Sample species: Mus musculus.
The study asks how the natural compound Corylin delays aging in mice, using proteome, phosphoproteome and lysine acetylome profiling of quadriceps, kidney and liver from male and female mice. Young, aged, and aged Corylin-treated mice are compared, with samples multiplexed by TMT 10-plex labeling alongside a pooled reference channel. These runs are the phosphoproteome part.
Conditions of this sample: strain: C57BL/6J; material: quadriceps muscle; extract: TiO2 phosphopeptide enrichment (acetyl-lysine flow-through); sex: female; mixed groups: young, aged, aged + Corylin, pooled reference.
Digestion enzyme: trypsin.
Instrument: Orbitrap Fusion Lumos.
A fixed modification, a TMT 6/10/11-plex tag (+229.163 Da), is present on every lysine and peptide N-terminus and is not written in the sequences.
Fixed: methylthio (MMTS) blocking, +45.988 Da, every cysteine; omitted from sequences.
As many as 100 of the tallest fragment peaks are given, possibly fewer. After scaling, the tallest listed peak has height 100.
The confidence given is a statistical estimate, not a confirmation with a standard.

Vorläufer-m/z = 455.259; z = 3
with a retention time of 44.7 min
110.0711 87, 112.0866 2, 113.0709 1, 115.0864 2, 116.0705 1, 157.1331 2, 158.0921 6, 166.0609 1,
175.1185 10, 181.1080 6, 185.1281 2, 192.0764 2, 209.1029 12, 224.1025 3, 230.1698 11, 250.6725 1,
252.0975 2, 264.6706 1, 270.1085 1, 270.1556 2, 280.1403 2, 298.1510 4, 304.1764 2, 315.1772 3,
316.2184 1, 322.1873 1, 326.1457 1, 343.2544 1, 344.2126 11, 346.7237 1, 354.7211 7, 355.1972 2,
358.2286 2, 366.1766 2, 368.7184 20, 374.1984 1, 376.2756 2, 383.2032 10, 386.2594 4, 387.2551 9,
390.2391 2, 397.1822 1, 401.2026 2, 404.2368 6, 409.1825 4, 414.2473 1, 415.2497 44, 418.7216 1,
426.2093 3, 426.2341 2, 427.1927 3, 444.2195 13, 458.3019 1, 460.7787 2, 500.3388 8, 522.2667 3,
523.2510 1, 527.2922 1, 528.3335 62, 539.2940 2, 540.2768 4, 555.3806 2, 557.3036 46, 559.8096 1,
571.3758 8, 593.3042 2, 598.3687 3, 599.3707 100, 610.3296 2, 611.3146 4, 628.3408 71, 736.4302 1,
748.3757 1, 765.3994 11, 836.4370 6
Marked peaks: 175.1185 y1 | 444.2195 y4 | 557.3036 y5 | 628.3408 y6 | 765.3994 y7 | 383.2032 y7^2 | 836.4370 y8 | 418.7216 y8^2 | 344.2126 b1 | 415.2497 b2 | 528.3335 b3 | 599.3707 b4 | 736.4302 b5 | 368.7184 b5^2 | 404.2368 b6^2 | 460.7787 b7^2 | 559.8096 b9^2 | 158.0921 y1-NH3 | 315.1772 y3-H2O | 426.2093 y4-H2O | 427.1927 y4-NH3 | 539.2940 y5-H2O | 540.2768 y5-NH3 | 610.3296 y6-H2O | 611.3146 y6-NH3 | 748.3757 y7-NH3 | 374.1984 y7-H2O^2 | 316.2184 a1 | 387.2551 a2 | 500.3388 a3 | 571.3758 a4 | 157.1331 internal AL-CO | 181.1080 internal AH-CO | 185.1281 internal AL | 209.1029 internal AH | 252.0975 internal Q[Ammonia-loss]SA-H2O | 270.1085 internal Q[Ammonia-loss]SA | 280.1403 internal AHA | 322.1873 internal LAH | 110.0711 Imm-H | 112.0866 Imm-R-NH3 | 230.1698 tag ion
Candidate peptides:
- NALAHALQ[Ammonia-loss]SAR	75%
Precursor neutral mass: 1362.755 Da